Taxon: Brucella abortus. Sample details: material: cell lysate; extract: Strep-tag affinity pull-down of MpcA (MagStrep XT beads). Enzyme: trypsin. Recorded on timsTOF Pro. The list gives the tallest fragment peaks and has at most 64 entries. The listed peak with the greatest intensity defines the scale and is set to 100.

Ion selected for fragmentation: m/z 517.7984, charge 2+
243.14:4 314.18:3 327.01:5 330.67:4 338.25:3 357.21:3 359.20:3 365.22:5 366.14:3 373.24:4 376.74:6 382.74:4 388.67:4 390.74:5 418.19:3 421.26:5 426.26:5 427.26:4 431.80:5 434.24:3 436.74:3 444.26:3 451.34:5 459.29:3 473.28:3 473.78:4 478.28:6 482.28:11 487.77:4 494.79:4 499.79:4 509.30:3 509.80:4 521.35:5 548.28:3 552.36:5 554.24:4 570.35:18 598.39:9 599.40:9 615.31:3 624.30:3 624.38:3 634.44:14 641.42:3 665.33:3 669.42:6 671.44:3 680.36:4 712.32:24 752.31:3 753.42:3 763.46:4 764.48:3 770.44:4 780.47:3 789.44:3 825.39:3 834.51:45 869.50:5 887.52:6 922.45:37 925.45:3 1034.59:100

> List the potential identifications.
AEAELKKVF, probability 0.99

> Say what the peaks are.
521.35 y4 | 634.44 y5 | 763.46 y6 | 834.51 y7 | 482.28 y8 2+ | 770.44 b7 | 869.50 b8 | 373.24 y6-H2O 2+ | 473.28 y8-H2O 2+ | 753.42 b7-NH3 | 426.26 b8-H2O 2+ | 1034.59 prec | 473.78 y8-H2O 2+ 13C

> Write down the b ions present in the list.
b7 and b8.

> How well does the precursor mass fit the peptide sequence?
Against the calculated m/z of 517.7977, the error is +1.4 ppm.

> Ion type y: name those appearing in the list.
y4, y5, y6, y7 and y8.

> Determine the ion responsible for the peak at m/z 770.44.
m/z 770.44: b7, the first 7 residues (AEAELKK), charge 1+.